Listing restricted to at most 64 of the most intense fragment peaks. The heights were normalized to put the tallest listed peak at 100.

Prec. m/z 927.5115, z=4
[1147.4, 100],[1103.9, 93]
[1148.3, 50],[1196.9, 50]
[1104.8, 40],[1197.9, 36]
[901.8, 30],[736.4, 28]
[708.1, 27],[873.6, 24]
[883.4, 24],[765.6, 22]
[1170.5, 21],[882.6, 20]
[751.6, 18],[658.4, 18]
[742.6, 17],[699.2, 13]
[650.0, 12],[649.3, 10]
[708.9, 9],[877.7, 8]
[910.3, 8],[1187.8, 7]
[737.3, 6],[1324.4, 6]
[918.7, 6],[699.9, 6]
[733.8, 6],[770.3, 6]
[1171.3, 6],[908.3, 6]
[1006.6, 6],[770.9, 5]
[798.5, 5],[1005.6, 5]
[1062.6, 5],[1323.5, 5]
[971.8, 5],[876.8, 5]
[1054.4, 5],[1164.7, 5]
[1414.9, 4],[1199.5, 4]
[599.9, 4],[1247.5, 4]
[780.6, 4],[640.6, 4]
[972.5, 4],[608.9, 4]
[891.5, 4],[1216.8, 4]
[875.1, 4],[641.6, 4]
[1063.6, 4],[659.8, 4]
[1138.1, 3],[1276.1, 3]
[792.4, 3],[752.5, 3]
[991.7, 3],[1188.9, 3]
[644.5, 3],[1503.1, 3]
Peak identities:
972.5	y9
1103.9	y21++
736.4	y21+++
1147.4	y22++
1196.9	y23++
1323.5	y26++
882.6	y26+++
901.8	y27+++
792.4	b8
891.5	b9
1005.6	b10
1062.6	b11
1216.8	b13
658.4	b14++
1414.9	b15
708.1	b15++
751.6	b16++
1063.6	b11 M+1
Top candidate: KAPPPATEVNGPGVVSPQDINVGINSPVRPLPPPPAK
Chance of being right: 90%
Monoisotopic mass: 3706.0206 Da | Precursor error: -1.0 ppm | Cleavages seen: 9 of 36 | Organism: Magallana gigas | Order taken from the database: K1-E8, P12-G13, P17-V28, R29-K37

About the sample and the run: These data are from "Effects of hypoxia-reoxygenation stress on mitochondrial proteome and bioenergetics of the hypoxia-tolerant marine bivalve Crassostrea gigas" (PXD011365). This sample is of Magallana gigas origin. The sample: material: gill mitochondria; extract: phosphoprotein-enriched mitochondrial proteins. Digestion enzyme: trypsin. Expect fragment mass errors of up to 0.5 m/z.